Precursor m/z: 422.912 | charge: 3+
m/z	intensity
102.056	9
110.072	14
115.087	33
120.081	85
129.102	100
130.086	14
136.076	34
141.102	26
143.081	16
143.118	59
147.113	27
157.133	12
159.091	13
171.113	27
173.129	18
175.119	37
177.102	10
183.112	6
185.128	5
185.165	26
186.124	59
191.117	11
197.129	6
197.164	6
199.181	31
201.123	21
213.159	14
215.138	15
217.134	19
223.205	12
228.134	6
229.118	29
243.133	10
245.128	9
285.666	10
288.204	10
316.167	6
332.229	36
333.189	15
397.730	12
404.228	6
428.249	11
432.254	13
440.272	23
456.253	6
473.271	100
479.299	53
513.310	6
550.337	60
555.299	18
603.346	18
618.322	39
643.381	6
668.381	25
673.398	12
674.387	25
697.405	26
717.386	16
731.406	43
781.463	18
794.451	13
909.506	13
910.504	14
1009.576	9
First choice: K(cam)SSLPFAFGKK - tentative, 55%; or (cam)-KSSLPFAFGKK - speculative, 30%; or none of these - speculative, 15%
The doubt is over which residue is modified.
Observed mass: 1265.714 Da
Assigned peaks for the leading candidate:
473.27,b4
129.10,y1-H2O
120.08,imm F
550.34,y5
479.30,y4
332.23,y3
147.11,y1
697.41,y6
717.39,b6
130.09,y1-NH3
794.45,y7
397.73,y7(2+)
285.67,b5(2+)
404.23,internal AFGK
316.17,internal PFA
228.13,b4-H2O(2+)
456.25,b4-NH3

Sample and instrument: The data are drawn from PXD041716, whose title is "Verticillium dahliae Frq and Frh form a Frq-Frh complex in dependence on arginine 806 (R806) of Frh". This sample is of Verticillium dahliae JR2 origin. Sample details: strain: JR2; material: mycelium; medium: simulated xylem medium; time: 2 days; extract: GFP pull-down eluate. The enzyme used for digestion was trypsin. The mass spectrometer used for acquisition was Q Exactive HF. Note that fragments of known charge are reported as if singly charged.